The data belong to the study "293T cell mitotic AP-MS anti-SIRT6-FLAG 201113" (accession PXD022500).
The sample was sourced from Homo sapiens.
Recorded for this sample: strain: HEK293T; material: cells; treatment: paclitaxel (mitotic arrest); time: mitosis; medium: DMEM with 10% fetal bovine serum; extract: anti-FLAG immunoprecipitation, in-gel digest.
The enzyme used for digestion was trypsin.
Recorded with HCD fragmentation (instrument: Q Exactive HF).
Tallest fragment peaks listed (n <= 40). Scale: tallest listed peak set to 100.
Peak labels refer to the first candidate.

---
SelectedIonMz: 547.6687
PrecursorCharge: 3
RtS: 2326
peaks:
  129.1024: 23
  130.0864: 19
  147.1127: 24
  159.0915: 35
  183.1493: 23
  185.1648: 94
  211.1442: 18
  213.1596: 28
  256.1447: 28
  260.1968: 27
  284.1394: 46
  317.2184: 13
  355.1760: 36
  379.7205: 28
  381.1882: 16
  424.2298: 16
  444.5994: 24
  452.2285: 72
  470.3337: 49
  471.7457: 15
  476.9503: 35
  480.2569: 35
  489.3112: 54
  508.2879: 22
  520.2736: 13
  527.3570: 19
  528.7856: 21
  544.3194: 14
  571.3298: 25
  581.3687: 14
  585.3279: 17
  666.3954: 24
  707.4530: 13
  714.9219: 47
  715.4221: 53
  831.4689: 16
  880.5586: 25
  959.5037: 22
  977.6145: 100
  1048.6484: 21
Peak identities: 147.1127 [y1 +K]; 260.1968 [y2 +L]; 470.3337 [y4 +PI]; 880.5586 [y7 +PK[Carbamidomethyl]Q]; 977.6145 [y8 +P]; 489.3112 [y8++]; 1048.6484 [y9 +A]; 666.3954 [y11++ +PW]; 444.5994 [y11+++]; 714.9219 [y12++ +P]; 476.9503 [y12+++]; 213.1596 [b2 +IV]; 129.1024 [y1-H2O]; 130.0864 [y1-NH3]; 581.3687 [y5-NH3]; 185.1648 [a2]; 183.1493 [internal PI-CO]; 211.1442 [internal PI]; 256.1447 [internal PW-CO]; 284.1394 [internal PW]; 355.1760 [internal PWA]; 452.2285 [internal PPWA]; 480.2569 [internal VPPW]; 508.2879 [internal PPK[Carbamidomethyl]Q]; 159.0915 [immonium W]; 715.4221 [y12++ isotope]
Candidate: IVPPWAPPK[Carbamidomethyl]QPILK
Confidence: 0.75